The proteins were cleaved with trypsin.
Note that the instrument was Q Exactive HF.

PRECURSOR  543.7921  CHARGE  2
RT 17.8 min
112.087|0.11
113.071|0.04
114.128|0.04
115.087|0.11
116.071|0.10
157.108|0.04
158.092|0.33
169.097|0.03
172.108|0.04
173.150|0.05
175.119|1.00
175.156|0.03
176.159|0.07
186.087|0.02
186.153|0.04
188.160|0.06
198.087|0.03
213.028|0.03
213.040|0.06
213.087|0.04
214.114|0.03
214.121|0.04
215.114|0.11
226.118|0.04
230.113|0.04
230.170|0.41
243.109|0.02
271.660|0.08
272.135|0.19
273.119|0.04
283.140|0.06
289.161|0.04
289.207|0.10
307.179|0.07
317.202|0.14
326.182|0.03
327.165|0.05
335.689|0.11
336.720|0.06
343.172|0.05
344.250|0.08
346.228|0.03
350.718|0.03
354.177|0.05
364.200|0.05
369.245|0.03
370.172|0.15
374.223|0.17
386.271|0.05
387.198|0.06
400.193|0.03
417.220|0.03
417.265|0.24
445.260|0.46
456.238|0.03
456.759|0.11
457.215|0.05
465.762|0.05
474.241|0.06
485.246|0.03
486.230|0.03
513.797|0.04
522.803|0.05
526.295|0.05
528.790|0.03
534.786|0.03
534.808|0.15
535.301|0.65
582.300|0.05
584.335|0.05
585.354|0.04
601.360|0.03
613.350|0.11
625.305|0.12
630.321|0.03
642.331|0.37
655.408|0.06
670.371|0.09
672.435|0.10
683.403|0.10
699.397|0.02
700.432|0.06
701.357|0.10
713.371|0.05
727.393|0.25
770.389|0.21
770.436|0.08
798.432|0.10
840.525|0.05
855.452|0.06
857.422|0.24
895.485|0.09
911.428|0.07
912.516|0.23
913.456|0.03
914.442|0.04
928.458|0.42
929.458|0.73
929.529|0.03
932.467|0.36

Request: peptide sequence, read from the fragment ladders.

Precursor m/z 543.7921 at 2+ works out to 1085.570 Da neutral mass.

y series read C-terminus first; origin at water plus a proton (19.018):
y1 175.119: +156.101 = R
y 289.161: +114.042 = tentatively N, or G + G
y 417.220: +128.059 = a gap that may be Q, or A + G (this step gives no order)
y 474.241: +57.021 = G
y 642.331: +168.090 = a gap that may be A + P (this step gives no order)
y 713.371: +71.040 = A
y 770.389: +57.018 = G
What remains between the final y ion and the whole peptide (MH+)? 316.19 = S with the terminal +229.16

b series read N-terminus first; origin at a proton (1.007):
b1 317.202: +316.195 = S with the terminal +229.16
b2 374.223: +57.021 = G
b3 445.260: +71.037 = A
b5 613.350: +168.090 = a gap that may be A + P (this step gives no order)
b6 670.371: +57.021 = G
b7 727.393: +57.022 = G
b8 798.432: +71.039 = A
b9 855.452: +57.020 = G
The whole peptide (MH+ - H2O) lies 213.11 above the last b ion, matching a gap that may be G + R, or N + V (this step gives no order)

Given the precursor mass, the b ion at 855.452 and the y ion at 175.119 break bonds that are 57.01 apart: G

Together the steps give [+229.1629]-SGA[168.090]GGAGGR, with each open stretch written as its mass.

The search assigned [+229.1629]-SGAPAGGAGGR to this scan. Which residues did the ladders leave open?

The gap of 168.090 is PA, calculated 168.090.
Its calculated mass is 1085.578 Da, and the precursor gives 1085.570.

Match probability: 99%
Interpreted peaks: imm R-NH3 (112.087), y1-H2O (157.108), y1-NH3 (158.092), y1 (175.119), int(AGG) (186.087), y2-NH3 (215.114), int(GAP) (226.118), intact tag (230.170), int(GGAG) (243.109), y3-NH3 (272.135), int(PAGG) (283.140), y3 (289.161), a1 (289.207), b1 (317.202), y4-NH3 (343.172), a2 (346.228), int(PAGGA) (354.177), b2 (374.223), y5-NH3 (400.193), y5 (417.220), a3 (417.265), b3 (445.260), y6-NH3 (457.215), y6 (474.241), parent-H2O 2+ (534.786), a5 (585.354), b5 (613.350), y8-NH3 (625.305), y8 (642.331), b6 (670.371), a7 (699.397), y9 (713.371), b7 (727.393), y10 (770.389), a8 (770.436), b8 (798.432), b9 (855.452)